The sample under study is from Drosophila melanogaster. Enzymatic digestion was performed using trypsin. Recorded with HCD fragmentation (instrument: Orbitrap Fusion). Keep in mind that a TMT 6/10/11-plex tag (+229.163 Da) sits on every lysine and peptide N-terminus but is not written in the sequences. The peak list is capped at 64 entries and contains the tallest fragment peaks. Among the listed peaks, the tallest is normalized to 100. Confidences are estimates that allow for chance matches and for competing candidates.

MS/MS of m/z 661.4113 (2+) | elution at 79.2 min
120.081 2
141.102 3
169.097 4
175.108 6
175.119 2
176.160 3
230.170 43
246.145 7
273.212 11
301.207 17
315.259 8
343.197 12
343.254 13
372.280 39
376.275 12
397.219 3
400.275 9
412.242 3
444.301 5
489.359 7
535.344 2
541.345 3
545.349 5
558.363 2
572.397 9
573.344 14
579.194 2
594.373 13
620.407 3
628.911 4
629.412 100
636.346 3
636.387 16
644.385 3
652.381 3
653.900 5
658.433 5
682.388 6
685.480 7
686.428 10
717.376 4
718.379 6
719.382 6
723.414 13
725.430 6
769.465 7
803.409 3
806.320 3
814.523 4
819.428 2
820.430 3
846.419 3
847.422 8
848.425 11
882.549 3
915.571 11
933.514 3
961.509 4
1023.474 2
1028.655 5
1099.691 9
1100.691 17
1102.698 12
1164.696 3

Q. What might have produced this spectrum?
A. LTELM[Oxidation]LK (prob. 99%)

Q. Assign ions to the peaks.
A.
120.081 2 ?
141.102 3 ?
169.097 4 ?
175.108 6 ?
175.119 2 ?
176.160 3 ?
230.170 43 whole tag
246.145 7 ?
273.212 11 ?
301.207 17 ?
315.259 8 a1
343.197 12 ?
343.254 13 b1
372.280 39 ?
376.275 12 y1
397.219 3 ?
400.275 9 ?
412.242 3 ?
444.301 5 b2
489.359 7 y2
535.344 2 ?
541.345 3 ?
545.349 5 a3
558.363 2 ?
572.397 9 y3-CH4SO
573.344 14 b3
579.194 2 ?
594.373 13 ?
620.407 3 ?
628.911 4 ?
629.412 100 parent-CH4SO++
636.346 3 ?
636.387 16 ?
644.385 3 ?
652.381 3 ?
653.900 5 ?
658.433 5 a4
682.388 6 ?
685.480 7 y4-CH4SO
686.428 10 b4
717.376 4 ?
718.379 6 ?
719.382 6 ?
723.414 13 ?
725.430 6 ?
769.465 7 b5-CH4SO
803.409 3 ?
806.320 3 ?
814.523 4 y5-CH4SO
819.428 2 ?
820.430 3 ?
846.419 3 ?
847.422 8 ?
848.425 11 ?
882.549 3 b6-CH4SO
915.571 11 y6-CH4SO
933.514 3 ?
961.509 4 ?
1023.474 2 ?
1028.655 5 ?
1099.691 9 ?
1100.691 17 ?
1102.698 12 ?
1164.696 3 ?